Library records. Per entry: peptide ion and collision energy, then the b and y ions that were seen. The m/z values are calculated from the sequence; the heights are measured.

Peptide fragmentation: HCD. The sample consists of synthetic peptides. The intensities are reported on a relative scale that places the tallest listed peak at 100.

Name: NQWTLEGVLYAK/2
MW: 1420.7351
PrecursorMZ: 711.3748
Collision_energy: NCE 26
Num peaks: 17
147.11 3 y1
218.15 10 y2
243.11 72 b2
381.21 11 y3
429.19 21 b3
494.30 12 y4
530.24 9 b4
590.32 5 y10^2
593.37 3 y5
650.39 25 y6
654.35 4 y11^2
772.36 2 b6
779.43 29 y7
892.51 31 y8
993.56 67 y9
1041.54 2 b9
1179.64 100 y10

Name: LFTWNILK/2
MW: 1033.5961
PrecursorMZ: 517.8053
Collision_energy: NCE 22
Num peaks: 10
147.11 6 y1
260.20 3 y2
261.16 43 b2
362.21 6 b3
387.73 6 y6^2
461.26 5 y7^2
487.32 4 y4
673.40 12 y5
774.45 100 y6
921.52 14 y7

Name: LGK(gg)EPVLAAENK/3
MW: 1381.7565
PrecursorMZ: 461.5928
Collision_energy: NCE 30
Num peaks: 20
147.11 6 y1
171.11 6 b2
261.16 41 y2
266.64 3 y5^2
320.18 11 b5^2
323.18 10 y6^2
369.71 4 b6^2
390.20 13 y3
413.25 7 b3
426.25 3 b7^2
461.24 72 y4
532.27 100 y5
542.29 23 b4
639.35 11 b5
645.36 86 y6
738.41 49 b6
744.43 5 y7
841.48 9 y8
851.50 7 b7
970.52 2 y9

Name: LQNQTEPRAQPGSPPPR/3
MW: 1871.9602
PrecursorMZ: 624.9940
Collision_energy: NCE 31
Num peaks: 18
175.12 1 y1
233.64 2 y4^2
242.15 19 b2
354.20 3 y7^2
356.19 2 b3
369.22 1 y3
466.28 7 y4
484.25 1 b4
553.31 2 y5
580.32 44 y11^2
610.33 2 y6
644.84 9 y12^2
695.37 30 y13^2
707.38 11 y7
759.39 16 y14^2
816.42 100 y15^2
880.45 5 y16^2
1166.59 2 b10

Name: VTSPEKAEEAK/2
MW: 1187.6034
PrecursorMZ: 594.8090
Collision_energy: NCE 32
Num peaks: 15
147.11 15 y1
201.12 33 b2
218.15 44 y2
451.23 70 y8^2
486.24 13 b9^2
494.75 100 y9^2
545.27 43 y10^2
547.27 15 y5
675.37 16 y6
804.41 9 y7
901.46 66 y8
971.47 15 b9
988.49 55 y9
1042.51 6 b10
1089.54 10 y10

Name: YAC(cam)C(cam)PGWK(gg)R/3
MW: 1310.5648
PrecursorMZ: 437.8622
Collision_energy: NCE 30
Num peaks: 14
175.12 24 y1
235.11 17 b2
302.17 4 y3^2
379.21 26 y5^2
395.14 16 b3
417.26 32 y2
459.22 13 y6^2
539.24 4 y7^2
555.17 13 b4
603.34 46 y3
660.36 30 y4
709.24 2 b6
757.41 100 y5
917.44 16 y6

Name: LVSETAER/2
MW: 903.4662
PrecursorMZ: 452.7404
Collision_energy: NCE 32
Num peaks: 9
175.12 7 y1
213.16 12 b2
300.19 1 b3
304.16 1 y2
375.20 2 y3
476.25 13 y4
605.29 6 y5
692.32 100 y6
791.39 10 y7

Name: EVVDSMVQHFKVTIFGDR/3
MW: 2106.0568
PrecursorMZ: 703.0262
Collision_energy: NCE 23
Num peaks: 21
175.12 8 y1
229.12 41 b2
328.19 10 b3
347.17 4 y3
443.21 5 b4
468.27 2 y8^2
494.24 10 y4
541.80 5 y9^2
607.32 9 y5
610.33 9 y10^2
650.82 2 b11^2
674.36 11 y11^2
700.36 5 b12^2
708.37 13 y6
723.90 18 y12^2
789.42 14 y13^2
807.44 15 y7
832.93 37 y14^2
890.45 80 y15^2
939.98 100 y16^2
966.98 2 b17^2

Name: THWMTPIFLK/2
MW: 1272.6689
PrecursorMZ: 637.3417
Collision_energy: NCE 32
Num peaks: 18
147.11 18 y1
239.11 100 b2
260.20 12 y2
377.67 3 b6^2
407.27 15 y3
425.19 29 b3
520.35 1 y4
556.23 6 b4
586.82 19 y9^2
617.40 28 y5
657.28 9 b5
718.45 15 y6
754.33 2 b6
849.49 22 y7
867.42 10 b7
1014.49 6 b8
1035.57 64 y8
1127.57 2 b9

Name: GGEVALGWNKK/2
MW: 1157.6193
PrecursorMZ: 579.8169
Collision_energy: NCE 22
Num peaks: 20
115.05 4 b2
147.11 20 y1
244.09 40 b3
275.21 4 y2
343.16 32 b4
389.25 10 y3
408.74 8 y7^2
414.20 44 b5
458.27 44 y8^2
522.80 16 y9^2
527.28 40 b6
551.31 4 y10^2
575.33 14 y4
584.30 6 b7
632.35 100 y5
745.44 58 y6
770.38 12 b8
816.47 96 y7
915.54 18 y8
1012.52 12 b10

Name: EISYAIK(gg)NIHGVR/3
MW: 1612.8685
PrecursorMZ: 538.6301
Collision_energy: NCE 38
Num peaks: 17
175.12 30 y1
234.64 8 y4^2
243.13 15 b2
274.19 6 y2
330.17 3 b3
331.21 75 y3
468.27 77 y4
469.27 58 y7^2
525.81 36 y8^2
561.33 31 y9^2
581.35 34 y5
642.86 6 y10^2
686.38 5 y11^2
695.39 100 y6
937.53 87 y7
1050.62 22 y8
1121.65 26 y9